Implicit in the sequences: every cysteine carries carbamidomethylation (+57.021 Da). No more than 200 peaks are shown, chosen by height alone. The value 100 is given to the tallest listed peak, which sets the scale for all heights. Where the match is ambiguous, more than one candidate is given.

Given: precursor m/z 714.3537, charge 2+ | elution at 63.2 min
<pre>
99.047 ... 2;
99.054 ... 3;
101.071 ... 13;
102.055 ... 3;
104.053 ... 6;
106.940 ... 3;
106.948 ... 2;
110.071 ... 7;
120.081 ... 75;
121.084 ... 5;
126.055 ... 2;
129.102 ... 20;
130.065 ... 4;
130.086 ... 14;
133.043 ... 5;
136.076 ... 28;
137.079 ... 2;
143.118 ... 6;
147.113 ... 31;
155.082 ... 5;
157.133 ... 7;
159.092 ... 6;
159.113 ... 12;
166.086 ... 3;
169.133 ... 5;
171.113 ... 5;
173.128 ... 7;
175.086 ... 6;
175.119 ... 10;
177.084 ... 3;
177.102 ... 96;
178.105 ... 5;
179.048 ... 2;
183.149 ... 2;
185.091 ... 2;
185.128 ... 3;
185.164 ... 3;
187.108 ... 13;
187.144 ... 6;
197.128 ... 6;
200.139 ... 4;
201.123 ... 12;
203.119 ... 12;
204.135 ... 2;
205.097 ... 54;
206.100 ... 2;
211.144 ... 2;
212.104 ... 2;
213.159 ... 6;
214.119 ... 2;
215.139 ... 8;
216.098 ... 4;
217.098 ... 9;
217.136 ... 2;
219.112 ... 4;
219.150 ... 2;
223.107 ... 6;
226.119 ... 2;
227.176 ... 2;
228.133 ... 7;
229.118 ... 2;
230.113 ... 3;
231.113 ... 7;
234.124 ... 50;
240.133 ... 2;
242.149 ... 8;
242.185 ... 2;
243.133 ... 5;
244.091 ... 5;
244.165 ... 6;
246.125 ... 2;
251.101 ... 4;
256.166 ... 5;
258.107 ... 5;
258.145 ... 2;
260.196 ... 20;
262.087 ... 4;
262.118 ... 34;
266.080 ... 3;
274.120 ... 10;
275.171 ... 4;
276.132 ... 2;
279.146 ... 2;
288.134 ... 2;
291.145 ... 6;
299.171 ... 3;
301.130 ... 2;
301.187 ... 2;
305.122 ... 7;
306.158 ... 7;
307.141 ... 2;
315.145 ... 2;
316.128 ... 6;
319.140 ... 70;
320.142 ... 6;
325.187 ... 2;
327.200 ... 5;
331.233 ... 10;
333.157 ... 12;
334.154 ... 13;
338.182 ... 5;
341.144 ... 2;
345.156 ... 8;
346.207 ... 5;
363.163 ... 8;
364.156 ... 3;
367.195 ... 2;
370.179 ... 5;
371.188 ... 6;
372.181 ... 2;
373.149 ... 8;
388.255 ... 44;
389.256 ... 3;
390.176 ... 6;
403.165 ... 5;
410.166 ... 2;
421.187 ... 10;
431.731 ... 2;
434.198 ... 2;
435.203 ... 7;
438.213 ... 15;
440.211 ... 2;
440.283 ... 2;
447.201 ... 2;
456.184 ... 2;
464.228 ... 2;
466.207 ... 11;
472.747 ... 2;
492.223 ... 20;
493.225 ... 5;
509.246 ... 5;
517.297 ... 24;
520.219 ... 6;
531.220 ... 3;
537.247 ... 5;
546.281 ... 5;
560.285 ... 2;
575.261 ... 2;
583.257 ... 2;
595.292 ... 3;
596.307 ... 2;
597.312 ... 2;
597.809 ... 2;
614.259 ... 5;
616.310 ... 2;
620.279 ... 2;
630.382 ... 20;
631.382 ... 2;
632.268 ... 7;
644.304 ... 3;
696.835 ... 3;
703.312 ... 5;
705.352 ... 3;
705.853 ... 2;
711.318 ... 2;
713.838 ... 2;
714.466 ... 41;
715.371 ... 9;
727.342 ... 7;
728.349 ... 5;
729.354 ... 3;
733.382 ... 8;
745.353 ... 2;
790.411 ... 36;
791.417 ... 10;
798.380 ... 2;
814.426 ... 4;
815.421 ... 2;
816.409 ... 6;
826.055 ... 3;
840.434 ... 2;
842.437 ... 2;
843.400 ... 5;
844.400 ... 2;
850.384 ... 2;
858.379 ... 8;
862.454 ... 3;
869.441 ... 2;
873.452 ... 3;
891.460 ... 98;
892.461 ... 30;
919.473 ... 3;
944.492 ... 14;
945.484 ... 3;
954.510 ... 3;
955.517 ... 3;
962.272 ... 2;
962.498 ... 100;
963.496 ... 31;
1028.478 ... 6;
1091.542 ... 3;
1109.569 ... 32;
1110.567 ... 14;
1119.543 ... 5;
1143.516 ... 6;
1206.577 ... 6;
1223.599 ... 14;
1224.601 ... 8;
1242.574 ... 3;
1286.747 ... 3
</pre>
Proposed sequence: GFNFATCLEGALK, 0.99
Formula: C64H98N16O19S | Calculated monoisotopic mass: 1426.6915 Da | Error: +1.0 ppm | Bond coverage: 11 of 12 | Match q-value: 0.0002 | Precursor neutral mass: 1426.693 Da | Residues the ladder does not order: G1-F2
Identified fragments: [(147.113, "y(1)"), (260.196, "y(2)"), (331.233, "y(3)"), (388.255, "y(4)"), (517.297, "y(5)"), (630.382, "y(6)"), (790.411, "y(7)"), (891.460, "y(8)"), (962.498, "y(9)"), (1109.569, "y(10)"), (1223.599, "y(11)"), (205.097, "b(2)"), (319.140, "b(3)"), (466.207, "b(4)"), (537.247, "b(5)"), (129.102, "y(1)-H2O"), (130.086, "y(1)-NH3"), (242.185, "y(2)-H2O"), (873.452, "y(8)-H2O"), (944.492, "y(9)-H2O"), (472.747, "y(9)-H2O^2"), (546.281, "y(10)-H2O^2"), (1206.577, "y(11)-NH3"), (301.130, "b(3)-H2O"), (520.219, "b(5)-NH3"), (620.279, "b(6)-H2O"), (177.102, "a(2)"), (291.145, "a(3)"), (438.213, "a(4)"), (705.352, "prec-H2O^2"), (157.133, "internal AL-CO"), (185.128, "internal AL"), (215.139, "internal LE-CO"), (219.112, "internal FA"), (234.124, "internal FN-CO"), (242.149, "internal GAL"), (243.133, "internal LE"), (246.125, "internal CL-CO"), (258.107, "internal EGA"), (262.087, "internal TC"), (262.118, "internal FN"), (274.120, "internal CL"), (333.157, "internal NFA"), (403.165, "internal CLE"), (102.055, "E immonium"), (120.081, "F immonium"), (133.043, "C(cam) immonium"), (121.084, "F immonium+i"), (178.105, "a(2)+i"), (206.100, "b(2)+i"), (320.142, "b(3)+i"), (389.256, "y(4)+i"), (631.382, "y(6)+i"), (705.853, "prec-H2O^2+i"), (791.417, "y(7)+i"), (892.461, "y(8)+i"), (963.496, "y(9)+i"), (1110.567, "y(10)+i"), (1224.601, "y(11)+i")]

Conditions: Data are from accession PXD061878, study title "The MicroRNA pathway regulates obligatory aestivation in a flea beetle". The sample comes from Psylliodes chrysocephalus. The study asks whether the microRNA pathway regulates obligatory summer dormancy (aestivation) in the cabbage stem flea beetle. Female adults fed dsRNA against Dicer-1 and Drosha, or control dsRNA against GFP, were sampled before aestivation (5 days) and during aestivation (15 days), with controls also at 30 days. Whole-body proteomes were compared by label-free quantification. The sample: material: whole body, adult females (pool of 4). The proteins had been digested by trypsin. MS instrument: Q Exactive | fragmentation: HCD.